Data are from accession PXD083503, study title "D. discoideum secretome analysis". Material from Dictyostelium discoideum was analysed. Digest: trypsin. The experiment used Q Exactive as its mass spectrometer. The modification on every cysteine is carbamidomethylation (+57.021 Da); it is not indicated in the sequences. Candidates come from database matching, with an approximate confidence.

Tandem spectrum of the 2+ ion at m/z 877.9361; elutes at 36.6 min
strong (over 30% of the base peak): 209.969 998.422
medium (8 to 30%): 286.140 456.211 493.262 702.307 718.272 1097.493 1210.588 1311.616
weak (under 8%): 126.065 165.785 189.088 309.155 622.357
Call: GSVSLTLVSTDSDSTSAK 90%
Elemental formula: C71H123N19O32
Error: -0.3 ppm
Share of listed intensity explained: 40%
Taxon: Dictyostelium discoideum
Order not fixed by the main ion series: G1-L5, S9-D13, S14-K18
Interpreted peaks: 493.26 (y(5)), 998.42 (y(10)), 1097.49 (y(11)), 1210.59 (y(12)), 1311.62 (y(13))